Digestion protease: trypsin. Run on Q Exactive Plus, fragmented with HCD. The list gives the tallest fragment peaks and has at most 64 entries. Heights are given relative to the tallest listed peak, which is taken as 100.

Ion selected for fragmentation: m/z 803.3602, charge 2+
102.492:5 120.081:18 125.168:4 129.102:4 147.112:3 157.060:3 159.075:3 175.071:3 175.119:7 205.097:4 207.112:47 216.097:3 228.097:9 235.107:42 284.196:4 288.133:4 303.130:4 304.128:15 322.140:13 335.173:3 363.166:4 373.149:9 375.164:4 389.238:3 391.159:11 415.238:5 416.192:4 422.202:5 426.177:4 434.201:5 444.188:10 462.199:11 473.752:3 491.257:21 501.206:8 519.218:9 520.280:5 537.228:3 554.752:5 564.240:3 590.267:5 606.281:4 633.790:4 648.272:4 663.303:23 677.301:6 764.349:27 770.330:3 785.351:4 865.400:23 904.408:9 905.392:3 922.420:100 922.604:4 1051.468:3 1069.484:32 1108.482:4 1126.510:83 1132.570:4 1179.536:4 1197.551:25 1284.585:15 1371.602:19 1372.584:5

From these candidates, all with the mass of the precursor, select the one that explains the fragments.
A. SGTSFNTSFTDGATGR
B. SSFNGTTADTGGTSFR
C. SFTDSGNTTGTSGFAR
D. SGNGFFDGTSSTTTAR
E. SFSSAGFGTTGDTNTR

Option E. b and y ions matched to peaks: 2 for A, 4 for B, 3 for C, 1 for D and 15 for E.

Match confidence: high, 99%
Ions assigned: 175.119 -> y1 | 491.257 -> y4 | 606.281 -> y5 | 663.303 -> y6 | 764.349 -> y7 | 865.400 -> y8 | 922.420 -> y9 | 1069.484 -> y10 | 1126.510 -> y11 | 1197.551 -> y12 | 1284.585 -> y13 | 1371.602 -> y14 | 235.107 -> b2 | 322.140 -> b3 | 537.228 -> b6 | 904.408 -> y9-H2O | 905.392 -> y9-NH3 | 1051.468 -> y10-H2O | 554.752 -> y11-H2O^2+ | 1179.536 -> y12-H2O | 590.267 -> y12-H2O^2+ | 633.790 -> y13-H2O^2+ | 677.301 -> y14-H2O^2+ | 304.128 -> b3-H2O | 391.159 -> b4-H2O | 462.199 -> b5-H2O | 519.218 -> b6-H2O | 207.112 -> a2 | 157.060 -> int(SS-H2O) | 159.075 -> int(SA) | 175.071 -> int(SS) | 205.097 -> int(GF) | 216.097 -> int(TN) | 303.130 -> int(SSAG) | 363.166 -> int(SAGF) | 120.081 -> immonium F